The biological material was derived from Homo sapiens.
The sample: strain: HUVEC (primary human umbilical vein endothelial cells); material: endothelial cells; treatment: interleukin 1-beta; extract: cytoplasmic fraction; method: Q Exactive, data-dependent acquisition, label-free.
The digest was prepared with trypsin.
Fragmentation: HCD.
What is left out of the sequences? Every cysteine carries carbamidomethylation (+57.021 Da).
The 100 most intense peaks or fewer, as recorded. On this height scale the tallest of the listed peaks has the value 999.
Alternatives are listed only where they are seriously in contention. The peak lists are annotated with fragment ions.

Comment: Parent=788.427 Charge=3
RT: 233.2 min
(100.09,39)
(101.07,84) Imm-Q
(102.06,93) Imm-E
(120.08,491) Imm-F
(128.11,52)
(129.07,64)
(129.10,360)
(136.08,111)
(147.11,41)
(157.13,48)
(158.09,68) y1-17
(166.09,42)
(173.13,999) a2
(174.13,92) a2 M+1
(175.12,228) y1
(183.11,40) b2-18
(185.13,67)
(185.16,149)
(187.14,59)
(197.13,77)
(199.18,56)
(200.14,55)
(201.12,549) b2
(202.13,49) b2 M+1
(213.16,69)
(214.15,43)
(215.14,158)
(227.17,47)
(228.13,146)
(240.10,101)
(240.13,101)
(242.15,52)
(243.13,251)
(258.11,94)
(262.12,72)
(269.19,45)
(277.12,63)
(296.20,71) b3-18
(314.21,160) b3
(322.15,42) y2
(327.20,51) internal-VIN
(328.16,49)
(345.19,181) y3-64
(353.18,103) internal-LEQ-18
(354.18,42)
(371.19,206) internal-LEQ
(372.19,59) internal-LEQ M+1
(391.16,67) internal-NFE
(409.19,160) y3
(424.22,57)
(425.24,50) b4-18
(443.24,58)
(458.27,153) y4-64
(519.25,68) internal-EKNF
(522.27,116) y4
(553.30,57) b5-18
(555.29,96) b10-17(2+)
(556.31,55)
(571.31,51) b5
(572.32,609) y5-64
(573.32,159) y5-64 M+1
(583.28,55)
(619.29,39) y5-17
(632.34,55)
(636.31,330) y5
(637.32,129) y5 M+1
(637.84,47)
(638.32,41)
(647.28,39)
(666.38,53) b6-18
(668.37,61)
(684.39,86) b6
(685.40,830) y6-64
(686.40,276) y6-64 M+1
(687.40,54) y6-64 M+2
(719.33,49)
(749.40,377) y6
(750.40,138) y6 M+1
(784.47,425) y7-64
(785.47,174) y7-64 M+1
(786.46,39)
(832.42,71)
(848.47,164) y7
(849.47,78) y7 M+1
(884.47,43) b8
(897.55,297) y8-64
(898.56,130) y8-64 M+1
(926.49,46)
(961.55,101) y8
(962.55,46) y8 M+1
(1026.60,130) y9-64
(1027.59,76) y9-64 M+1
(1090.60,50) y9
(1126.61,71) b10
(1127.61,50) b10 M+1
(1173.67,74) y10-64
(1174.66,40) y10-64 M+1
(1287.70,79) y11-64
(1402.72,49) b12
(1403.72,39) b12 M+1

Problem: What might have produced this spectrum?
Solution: SILEQLAEKNFELVINLSM(ox)R
Estimated confidence: firm

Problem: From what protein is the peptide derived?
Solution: Multifunctional protein CAD (CAD, P27708), residues 1379 to 1398.

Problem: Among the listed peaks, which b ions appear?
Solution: b2, b3, b5, b6, b8, b10 and b12.

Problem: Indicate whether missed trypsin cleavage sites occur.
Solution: 1 left uncut: after K9.

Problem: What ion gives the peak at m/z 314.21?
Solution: At m/z 314.21 the ion is b3, which denotes the first 3 residues (SIL), charge 1+.